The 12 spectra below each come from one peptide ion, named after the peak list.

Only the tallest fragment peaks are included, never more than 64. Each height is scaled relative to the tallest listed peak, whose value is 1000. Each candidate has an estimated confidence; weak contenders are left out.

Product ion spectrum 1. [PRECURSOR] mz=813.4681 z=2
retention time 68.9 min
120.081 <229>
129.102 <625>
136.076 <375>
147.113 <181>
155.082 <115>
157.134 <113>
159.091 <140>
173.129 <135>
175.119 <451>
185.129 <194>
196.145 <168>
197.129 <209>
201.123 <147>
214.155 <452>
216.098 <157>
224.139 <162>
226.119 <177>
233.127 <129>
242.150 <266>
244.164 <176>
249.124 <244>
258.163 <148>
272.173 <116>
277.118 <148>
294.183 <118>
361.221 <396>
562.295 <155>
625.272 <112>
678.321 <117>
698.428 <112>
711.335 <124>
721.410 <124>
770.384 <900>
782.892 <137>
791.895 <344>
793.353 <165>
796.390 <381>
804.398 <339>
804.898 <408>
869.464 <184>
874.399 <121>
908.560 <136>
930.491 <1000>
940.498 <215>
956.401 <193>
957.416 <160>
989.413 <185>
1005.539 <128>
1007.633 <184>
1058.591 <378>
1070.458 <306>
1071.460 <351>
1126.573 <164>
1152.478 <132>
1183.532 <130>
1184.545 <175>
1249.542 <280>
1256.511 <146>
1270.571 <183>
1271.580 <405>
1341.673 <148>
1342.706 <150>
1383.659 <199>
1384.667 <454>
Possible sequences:
- LAVGNIKPESLSEIR (prob. 90%)
Monoisotopic mass: 1624.9148 Da
Share of listed intensity explained: 15%
Protein: Cytoplasmic dynein 2 heavy chain 1 (DYNC2H1, Q8NCM8)
Order not shown by the fragments: L1-A2, V3-I6, P8-I14
Interpreted peaks: a2 157.134, y1 175.119, b2 185.129, y13^2 721.410, y8 930.491, y9 1058.591

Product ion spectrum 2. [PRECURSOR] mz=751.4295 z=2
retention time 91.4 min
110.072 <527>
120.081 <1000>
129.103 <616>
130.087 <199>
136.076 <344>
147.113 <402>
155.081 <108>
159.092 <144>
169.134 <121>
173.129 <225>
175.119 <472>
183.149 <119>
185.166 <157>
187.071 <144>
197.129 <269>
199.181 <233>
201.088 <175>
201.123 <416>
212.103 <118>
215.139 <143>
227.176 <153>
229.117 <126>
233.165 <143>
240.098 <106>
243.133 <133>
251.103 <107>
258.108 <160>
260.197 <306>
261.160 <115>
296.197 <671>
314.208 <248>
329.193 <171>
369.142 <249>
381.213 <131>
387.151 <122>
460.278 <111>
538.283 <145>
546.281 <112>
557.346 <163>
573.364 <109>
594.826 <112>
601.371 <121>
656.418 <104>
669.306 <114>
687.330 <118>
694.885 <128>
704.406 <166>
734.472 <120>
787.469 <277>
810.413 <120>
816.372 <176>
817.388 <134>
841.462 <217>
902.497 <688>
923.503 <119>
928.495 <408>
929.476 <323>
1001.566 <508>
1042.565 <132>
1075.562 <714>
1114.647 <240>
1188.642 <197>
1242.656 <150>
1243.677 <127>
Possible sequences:
- LSLIFSHMLAELK (prob. 98%)
Monoisotopic mass: 1500.8374 Da
Share of listed intensity explained: 54%
Order not shown by the fragments: A10-E11
Interpreted peaks: H immonium 110.072, F immonium 120.081, y1-H2O 129.103, y1-NH3 130.087, y1 147.113, a2 173.129, internal-LI-CO 199.181, internal-AE 201.088, b2 201.123, internal-EL-CO 215.139, internal-LI 227.176, internal-IF-CO 233.165, internal-EL 243.133, y2 260.197, internal-IF 261.160, b3-H2O 296.197, b3 314.208, y4 460.278, y9^2 538.283, y5 573.364, y10^2 594.826, y12^2 694.885, y6 704.406, y7 841.462, y8 928.495, y9 1075.562, y10 1188.642, b11 1242.656

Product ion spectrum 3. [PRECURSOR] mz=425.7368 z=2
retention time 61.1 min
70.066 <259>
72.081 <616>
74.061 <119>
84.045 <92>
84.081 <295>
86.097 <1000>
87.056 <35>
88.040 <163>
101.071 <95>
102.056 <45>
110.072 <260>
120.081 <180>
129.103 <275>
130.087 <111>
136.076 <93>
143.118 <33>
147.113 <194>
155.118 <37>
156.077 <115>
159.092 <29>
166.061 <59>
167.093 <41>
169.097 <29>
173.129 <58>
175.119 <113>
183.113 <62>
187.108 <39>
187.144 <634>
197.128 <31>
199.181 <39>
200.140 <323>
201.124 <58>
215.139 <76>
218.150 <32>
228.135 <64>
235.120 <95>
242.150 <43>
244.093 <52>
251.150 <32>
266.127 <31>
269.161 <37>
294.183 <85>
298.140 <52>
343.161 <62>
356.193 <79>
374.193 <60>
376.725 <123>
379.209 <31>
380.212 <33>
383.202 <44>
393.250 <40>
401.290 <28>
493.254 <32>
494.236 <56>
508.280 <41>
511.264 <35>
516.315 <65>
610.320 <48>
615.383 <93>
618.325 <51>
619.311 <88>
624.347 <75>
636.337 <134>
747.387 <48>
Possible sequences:
- TIQDVFK (prob. 99%)
Monoisotopic mass: 849.4596 Da
Share of listed intensity explained: 61%
Protein: Germinal-center associated nuclear protein (MCM3AP, O60318)
Order not shown by the fragments: T1-I2
Interpreted peaks: V immonium 72.081, a1 74.061, Q-NH3 immonium 84.045, K-NH3 immonium 84.081, L/I immonium 86.097, D immonium 88.040, Q immonium 101.071, F immonium 120.081, y1-H2O 129.103, y1-NH3 130.087, y1 147.113, a2 187.144, b2-H2O 197.128, b2 215.139, internal-IQ 242.150, internal-QD 244.093, y2 294.183, internal-QDV 343.161, y3 393.250, y4 508.280, y5-H2O 618.325, y5-NH3 619.311, y5 636.337

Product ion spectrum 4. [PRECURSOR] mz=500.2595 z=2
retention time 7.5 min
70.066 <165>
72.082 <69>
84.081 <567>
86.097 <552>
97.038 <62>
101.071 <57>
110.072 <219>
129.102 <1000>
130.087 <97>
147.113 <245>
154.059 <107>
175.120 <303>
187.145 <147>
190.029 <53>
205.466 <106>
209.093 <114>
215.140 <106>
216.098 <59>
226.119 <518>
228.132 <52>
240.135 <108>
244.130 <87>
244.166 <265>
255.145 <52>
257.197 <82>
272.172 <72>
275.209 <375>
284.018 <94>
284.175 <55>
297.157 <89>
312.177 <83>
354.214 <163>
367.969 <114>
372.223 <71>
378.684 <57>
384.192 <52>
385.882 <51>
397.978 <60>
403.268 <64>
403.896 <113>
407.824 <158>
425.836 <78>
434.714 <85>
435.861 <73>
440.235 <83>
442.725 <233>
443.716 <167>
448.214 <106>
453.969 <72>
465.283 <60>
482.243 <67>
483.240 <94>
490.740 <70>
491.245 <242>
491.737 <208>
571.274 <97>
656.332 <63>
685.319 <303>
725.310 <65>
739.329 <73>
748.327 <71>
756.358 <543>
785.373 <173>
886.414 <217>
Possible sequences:
- ITEDHEKK (prob. 98%)
Monoisotopic mass: 998.5033 Da
Share of listed intensity explained: 46%
Protein: Ribosome production factor 2 homolog (RPF2, Q9H7B2)
Order not shown by the fragments: D4-E6
Interpreted peaks: K-NH3 immonium 84.081, L/I immonium 86.097, H immonium 110.072, y1-H2O 129.102, y1-NH3 130.087, y1 147.113, a2 187.145, b2 215.140, y2-H2O 257.197, y2 275.209, y6-H2O^2 384.192, y7-H2O^2 434.714, y7^2 443.716, p-H2O^2 491.245, p-NH3^2 491.737, y5 656.332, b6 725.310, y6 785.373, y7 886.414

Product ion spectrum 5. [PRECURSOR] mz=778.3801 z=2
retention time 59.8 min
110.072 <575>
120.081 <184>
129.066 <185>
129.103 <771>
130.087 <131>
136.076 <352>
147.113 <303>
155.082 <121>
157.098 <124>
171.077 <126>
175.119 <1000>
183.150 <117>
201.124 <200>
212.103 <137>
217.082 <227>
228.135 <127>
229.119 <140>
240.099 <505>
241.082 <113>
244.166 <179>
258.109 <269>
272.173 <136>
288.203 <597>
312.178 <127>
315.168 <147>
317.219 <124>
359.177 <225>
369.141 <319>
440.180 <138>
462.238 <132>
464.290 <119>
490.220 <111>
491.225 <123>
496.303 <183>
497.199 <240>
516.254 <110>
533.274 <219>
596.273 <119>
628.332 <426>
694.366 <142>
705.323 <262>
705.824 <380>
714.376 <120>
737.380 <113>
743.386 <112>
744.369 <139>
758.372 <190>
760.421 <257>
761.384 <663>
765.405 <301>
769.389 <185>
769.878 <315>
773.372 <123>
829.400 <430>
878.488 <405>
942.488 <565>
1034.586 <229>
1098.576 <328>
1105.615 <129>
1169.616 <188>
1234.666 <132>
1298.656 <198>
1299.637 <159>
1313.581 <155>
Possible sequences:
- EQEAGVLAM(+15.99)DALHR (prob. 99%)
Monoisotopic mass: 1554.7460 Da
Share of listed intensity explained: 45%
Protein: TATA-binding protein-associated factor 172 (BTAF1, O14981)
Order not shown by the fragments: E1-Q2, G5-V6, M9-D10, A11-L12
Interpreted peaks: H immonium 110.072, y1 175.119, internal-AGV 228.135, b2-H2O 240.099, b2-NH3 241.082, b2 258.109, y2 312.178, b3-H2O 369.141, b4-H2O 440.180, y4 496.303, b5-H2O 497.199, b6-H2O 596.273, y6-CH4SO 694.366, y6 758.372, y7-CH4SO 765.405, p-NH3^2 769.878, y7 829.400, y8-CH4SO 878.488, y8 942.488, y10 1098.576, y11-CH4SO 1105.615, y11 1169.616, y12-CH4SO 1234.666, y12 1298.656

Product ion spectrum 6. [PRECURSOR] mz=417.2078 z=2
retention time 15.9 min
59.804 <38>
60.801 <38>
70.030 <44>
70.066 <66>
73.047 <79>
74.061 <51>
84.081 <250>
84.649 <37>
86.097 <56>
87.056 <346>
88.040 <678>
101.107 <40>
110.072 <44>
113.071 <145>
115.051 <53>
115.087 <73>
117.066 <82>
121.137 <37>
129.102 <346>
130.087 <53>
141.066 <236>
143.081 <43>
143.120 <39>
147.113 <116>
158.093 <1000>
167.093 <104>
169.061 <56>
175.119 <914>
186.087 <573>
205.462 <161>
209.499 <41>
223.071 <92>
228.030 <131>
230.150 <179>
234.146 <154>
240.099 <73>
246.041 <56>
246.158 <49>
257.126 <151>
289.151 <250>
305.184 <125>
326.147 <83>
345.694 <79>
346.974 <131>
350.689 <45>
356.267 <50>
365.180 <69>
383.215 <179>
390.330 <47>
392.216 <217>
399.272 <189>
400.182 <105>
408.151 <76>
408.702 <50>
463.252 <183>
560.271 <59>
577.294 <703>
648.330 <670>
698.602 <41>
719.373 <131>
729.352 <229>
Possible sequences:
- NAANASASK (prob. 99%)
Monoisotopic mass: 832.4039 Da
Share of listed intensity explained: 54%
Protein: Microtubule-associated protein 1B (MAP1B, P46821)
Order not shown by the fragments: none
Interpreted peaks: K-NH3 immonium 84.081, a1 87.056, K immonium 101.107, internal-AA-CO 115.087, y1-H2O 129.102, y1-NH3 130.087, internal-AA 143.081, y1 147.113, a2 158.093, b2-NH3 169.061, b2 186.087, y2 234.146, b3-NH3 240.099, b3 257.126, y6^2 289.151, y3 305.184, y4 392.216, p-NH3^2 408.702, y5 463.252, y6-NH3 560.271, y6 577.294, y7 648.330, y8 719.373

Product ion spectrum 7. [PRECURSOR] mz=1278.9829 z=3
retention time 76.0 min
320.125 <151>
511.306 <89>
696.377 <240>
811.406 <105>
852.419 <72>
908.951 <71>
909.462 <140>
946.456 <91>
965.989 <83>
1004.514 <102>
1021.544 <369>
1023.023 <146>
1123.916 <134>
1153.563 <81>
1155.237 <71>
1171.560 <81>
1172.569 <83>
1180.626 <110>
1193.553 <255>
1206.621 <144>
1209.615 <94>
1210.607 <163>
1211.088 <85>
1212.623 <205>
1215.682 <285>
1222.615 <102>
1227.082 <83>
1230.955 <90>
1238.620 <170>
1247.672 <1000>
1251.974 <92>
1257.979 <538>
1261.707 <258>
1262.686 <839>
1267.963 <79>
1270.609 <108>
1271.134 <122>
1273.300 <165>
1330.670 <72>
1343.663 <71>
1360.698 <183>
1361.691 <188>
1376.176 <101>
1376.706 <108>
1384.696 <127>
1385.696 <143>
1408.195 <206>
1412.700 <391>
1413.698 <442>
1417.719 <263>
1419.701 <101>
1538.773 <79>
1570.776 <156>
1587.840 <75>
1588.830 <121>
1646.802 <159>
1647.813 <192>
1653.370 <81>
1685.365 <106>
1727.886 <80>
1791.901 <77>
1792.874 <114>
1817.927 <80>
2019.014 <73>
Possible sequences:
- GDFFPPERPQQLPHGLGGIGM(+15.99)GLGPGGQPIDANHLNK (prob. 99%)
Monoisotopic mass: 3833.9060 Da
Share of listed intensity explained: 44%
Protein: Heterogeneous nuclear ribonucleoprotein M (HNRNPM, P52272)
Order not shown by the fragments: G1-F3, F4-R8, P9-Q10, Q11-L12, P13-H14, G20-M21, G22-L23, P25-G26, P29-I30, A32-N33, H34-K37
Interpreted peaks: b3 320.125, y4 511.306, y6 696.377, y7 811.406, b15^2 852.419, b16^2 908.951, b8 946.456, b18^2 965.989, y9-NH3 1004.514, y9 1021.544, b10-H2O 1153.563, b10 1171.560, b10 13C 1172.569, y11 1206.621, b23^2 1209.615, p-NH3^3 1273.300, b27^2 1343.663, y13 1360.698, y13 13C 1361.691, a12 1384.696, a12 13C 1385.696, b12 1412.700, b12 13C 1413.698, y14 1417.719, y16-NH3 1570.776, y16 1587.840, y16 13C 1588.830, b14 1646.802, b14 13C 1647.813, y18-CH4SO 1727.886, y18 1791.901, y21 2019.014

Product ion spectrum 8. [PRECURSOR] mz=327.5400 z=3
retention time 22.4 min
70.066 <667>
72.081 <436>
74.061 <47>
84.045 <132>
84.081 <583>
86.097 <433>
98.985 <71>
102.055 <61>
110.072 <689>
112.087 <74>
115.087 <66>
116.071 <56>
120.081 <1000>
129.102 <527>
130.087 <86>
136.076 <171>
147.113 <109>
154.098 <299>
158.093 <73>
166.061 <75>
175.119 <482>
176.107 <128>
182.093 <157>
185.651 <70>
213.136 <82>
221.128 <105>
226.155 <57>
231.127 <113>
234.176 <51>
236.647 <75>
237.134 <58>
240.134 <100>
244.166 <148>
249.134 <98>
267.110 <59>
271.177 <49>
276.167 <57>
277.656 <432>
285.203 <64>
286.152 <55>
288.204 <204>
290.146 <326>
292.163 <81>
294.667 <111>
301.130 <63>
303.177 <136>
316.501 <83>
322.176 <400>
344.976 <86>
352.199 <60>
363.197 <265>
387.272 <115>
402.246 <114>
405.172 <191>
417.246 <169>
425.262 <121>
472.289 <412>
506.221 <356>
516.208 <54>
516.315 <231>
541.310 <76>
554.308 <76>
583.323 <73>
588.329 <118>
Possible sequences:
- RKLPQNPK (prob. 90%)
Monoisotopic mass: 979.5927 Da
Share of listed intensity explained: 26%
Protein: DDB1- and CUL4-associated factor 1 (DCAF1, Q9Y4B6)
Order not shown by the fragments: R1-K2, P4-N6
Interpreted peaks: P immonium 70.066, y1^2 74.061, Q-NH3 immonium 84.045, K-NH3 immonium 84.081, L/I immonium 86.097, R-NH3 immonium 112.087, y1-H2O 129.102, y1-NH3 130.087, y1 147.113, y2-H2O 226.155, y2 244.166, b2 285.203, y5^2 292.163, y5 583.323

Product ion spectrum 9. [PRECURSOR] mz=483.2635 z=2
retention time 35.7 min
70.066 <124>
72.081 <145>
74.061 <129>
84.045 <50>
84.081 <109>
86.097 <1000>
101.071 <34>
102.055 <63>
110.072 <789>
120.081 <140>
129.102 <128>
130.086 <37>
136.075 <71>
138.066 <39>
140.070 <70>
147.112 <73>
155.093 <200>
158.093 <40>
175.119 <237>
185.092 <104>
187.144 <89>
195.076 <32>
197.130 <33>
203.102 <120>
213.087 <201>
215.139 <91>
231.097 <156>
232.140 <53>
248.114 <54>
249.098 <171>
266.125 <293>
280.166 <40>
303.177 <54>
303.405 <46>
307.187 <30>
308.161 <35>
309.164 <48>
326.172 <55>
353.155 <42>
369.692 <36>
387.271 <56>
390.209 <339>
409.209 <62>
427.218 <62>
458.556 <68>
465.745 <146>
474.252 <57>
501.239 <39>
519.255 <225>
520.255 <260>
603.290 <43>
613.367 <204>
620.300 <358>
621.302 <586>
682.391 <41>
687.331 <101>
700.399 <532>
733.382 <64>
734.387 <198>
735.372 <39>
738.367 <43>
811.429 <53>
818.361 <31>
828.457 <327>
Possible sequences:
- HQSPEIVR (prob. 99%)
Monoisotopic mass: 964.5090 Da
Share of listed intensity explained: 49%
Protein: DNA-directed RNA polymerase III subunit RPC9 (CRCP, O75575)
Order not shown by the fragments: P4-E5, I6-V7
Interpreted peaks: P immonium 70.066, V immonium 72.081, E-H2O immonium 84.045, L/I immonium 86.097, Q immonium 101.071, E immonium 102.055, H immonium 110.072, y1-NH3 158.093, y1 175.119, internal-SP 185.092, b2-H2O 248.114, b2-NH3 249.098, b2 266.125, y5^2 307.187, b3 353.155, y3 387.271, internal-SPEI 427.218, p-H2O^2 474.252, y5 613.367, y6-H2O 682.391, y6 700.399, y7-NH3 811.429, y7 828.457

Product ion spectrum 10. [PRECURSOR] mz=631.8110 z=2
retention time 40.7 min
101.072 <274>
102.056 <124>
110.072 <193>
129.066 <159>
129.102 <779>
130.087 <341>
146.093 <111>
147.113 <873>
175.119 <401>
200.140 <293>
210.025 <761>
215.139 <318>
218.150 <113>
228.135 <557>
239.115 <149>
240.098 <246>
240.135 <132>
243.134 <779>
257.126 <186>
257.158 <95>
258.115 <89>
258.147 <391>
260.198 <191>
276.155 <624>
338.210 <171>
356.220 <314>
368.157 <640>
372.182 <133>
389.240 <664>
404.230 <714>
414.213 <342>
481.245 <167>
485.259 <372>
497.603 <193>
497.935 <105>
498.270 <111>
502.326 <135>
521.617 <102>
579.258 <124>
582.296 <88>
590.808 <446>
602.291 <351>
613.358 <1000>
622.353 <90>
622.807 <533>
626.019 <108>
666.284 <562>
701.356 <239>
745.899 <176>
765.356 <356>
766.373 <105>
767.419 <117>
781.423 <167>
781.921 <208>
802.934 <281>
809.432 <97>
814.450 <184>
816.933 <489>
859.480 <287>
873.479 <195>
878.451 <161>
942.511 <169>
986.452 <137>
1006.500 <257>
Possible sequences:
- QQQLVSGM(+15.99)AER (prob. 99%)
Monoisotopic mass: 1261.6085 Da
Share of listed intensity explained: 25%
Protein: Formin-binding protein 4 (FNBP4, Q8N3X1)
Order not shown by the fragments: G7-E10
Interpreted peaks: a1 101.072, E immonium 102.056, y1 175.119, b2-H2O 239.115, b2-NH3 240.098, b2 257.126, b3-NH3 368.157, b4-NH3 481.245, b4 498.270, y5 579.258, y6-CH4SO 602.291, p-H2O^2 622.807, y6 666.284, y7-CH4SO 701.356, y7 765.356, y8 878.451, y9 1006.500

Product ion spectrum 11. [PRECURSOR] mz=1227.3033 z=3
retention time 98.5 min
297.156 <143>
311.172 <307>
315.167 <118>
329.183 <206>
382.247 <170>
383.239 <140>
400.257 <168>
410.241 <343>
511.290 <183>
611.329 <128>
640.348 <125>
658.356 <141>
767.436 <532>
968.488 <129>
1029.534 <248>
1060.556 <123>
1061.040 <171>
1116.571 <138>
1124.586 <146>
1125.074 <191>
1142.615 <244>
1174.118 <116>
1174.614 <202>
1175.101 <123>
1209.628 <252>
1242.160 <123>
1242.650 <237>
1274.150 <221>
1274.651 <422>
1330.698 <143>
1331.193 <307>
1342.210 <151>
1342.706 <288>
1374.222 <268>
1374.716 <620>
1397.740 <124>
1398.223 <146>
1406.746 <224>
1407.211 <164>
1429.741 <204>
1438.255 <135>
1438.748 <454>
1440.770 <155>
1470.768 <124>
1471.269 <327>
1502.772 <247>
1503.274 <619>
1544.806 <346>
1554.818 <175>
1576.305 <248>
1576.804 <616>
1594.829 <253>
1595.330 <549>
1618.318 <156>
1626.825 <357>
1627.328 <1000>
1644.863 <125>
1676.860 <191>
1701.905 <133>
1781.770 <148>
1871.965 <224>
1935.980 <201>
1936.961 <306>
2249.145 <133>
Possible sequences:
- GIGTVTFEQSIEAVQAISM(+15.99)FNGQLLFDRPMHVK (prob. 99%)
Monoisotopic mass: 3678.8538 Da
Share of listed intensity explained: 76%
Protein: Heterogeneous nuclear ribonucleoprotein M (HNRNPM, P52272)
Order not shown by the fragments: G1-T4, A16-I17, S18-M19, G22-L24, F26-D27, P29-M30, H31-K33
Interpreted peaks: b4-H2O 311.172, b4 329.183, y3 383.239, b5-H2O 410.241, b6-H2O 511.290, y5 611.329, b7-H2O 658.356, y6 767.436, y16^2 968.488, y8 1029.534, y18^2 1060.556, b11-NH3 1116.571, y19^2 1124.586, y9 1142.615, y20^2 1174.118, y20^2 13C 1174.614, y21^2 1209.628, y22-CH4SO^2 1242.160, y22^2 1274.150, y22^2 13C 1274.651, y23^2 1330.698, y23^2 13C 1331.193, y24-CH4SO^2 1342.210, y24-CH4SO^2 13C 1342.706, y24^2 1374.222, y24^2 13C 1374.716, y25-NH3^2 1429.741, y25^2 1438.255, y12 1440.770, y26-CH4SO^2 1470.768, y26-CH4SO^2 13C 1471.269, y26^2 1502.772, y26^2 13C 1503.274, y13 1554.818, y27^2 1576.305, y27^2 13C 1576.804, y28-CH4SO^2 1594.829, y28-CH4SO^2 13C 1595.330, y28-NH3^2 1618.318, y28^2 1626.825, y28^2 13C 1627.328, y14 1701.905, y16-CH4SO 1871.965, y16 1935.980

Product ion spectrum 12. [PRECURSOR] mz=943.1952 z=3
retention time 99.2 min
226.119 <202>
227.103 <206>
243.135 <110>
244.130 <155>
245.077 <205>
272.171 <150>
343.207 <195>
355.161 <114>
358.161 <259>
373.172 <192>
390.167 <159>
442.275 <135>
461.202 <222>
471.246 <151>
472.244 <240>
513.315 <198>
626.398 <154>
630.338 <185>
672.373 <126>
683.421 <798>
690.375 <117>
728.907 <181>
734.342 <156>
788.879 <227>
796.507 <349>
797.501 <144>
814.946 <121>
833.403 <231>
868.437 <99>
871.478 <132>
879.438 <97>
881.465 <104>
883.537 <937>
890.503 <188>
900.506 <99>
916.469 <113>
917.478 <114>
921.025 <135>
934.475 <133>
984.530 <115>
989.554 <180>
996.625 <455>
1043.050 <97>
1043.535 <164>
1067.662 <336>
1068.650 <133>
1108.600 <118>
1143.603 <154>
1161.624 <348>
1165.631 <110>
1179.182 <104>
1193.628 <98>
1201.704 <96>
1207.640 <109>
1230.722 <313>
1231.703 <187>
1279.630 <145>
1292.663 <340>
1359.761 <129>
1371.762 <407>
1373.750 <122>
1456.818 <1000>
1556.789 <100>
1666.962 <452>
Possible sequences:
- DKEVFDVSKLPIPEYALSLGLAVAPR (prob. 99%)
Monoisotopic mass: 2826.5531 Da
Share of listed intensity explained: 66%
Protein: Probable ATP-dependent RNA helicase DDX10 (DDX10, Q13206)
Order not shown by the fragments: D1-K2, F5-D6, S8-L10, P11-I12, P25-R26
Interpreted peaks: b2-H2O 226.119, b2-NH3 227.103, b2 244.130, y2 272.171, y3 343.207, b3-H2O 355.161, b3 373.172, internal-PEY 390.167, y4 442.275, internal-PEYA 461.202, b4 472.244, y5 513.315, y6 626.398, y7 683.421, y14^2 728.907, b6 734.342, y8 796.507, b7 833.403, y9 883.537, b16^2 916.469, y19-NH3^2 989.554, y10 996.625, y11 1067.662, b10-H2O 1143.603, b10 1161.624, b22^2 1193.628, y12 1230.722, y13 1359.761, b12 1371.762, y14 1456.818, y16 1666.962

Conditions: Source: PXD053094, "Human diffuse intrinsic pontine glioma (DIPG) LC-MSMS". Source organism: Homo sapiens. The study examines how H3.3K27M oncohistones drive CREB5/ID1 expression to sustain stem-like states in diffuse intrinsic pontine glioma cells, and how CREB5 cooperates with BRG1. Flag-tag immunoprecipitation coupled with mass spectrometry was used to identify interaction partners of a Flag-tagged bait, compared with an empty-vector control. Conditions of this sample: material: anti-Flag immunoprecipitate from whole-cell lysate; extract: Flag affinity pull-down, SDS-PAGE gel bands. Cleavage enzyme: trypsin. The mass spectrometer used was Q Exactive HF, with HCD as the fragmentation method.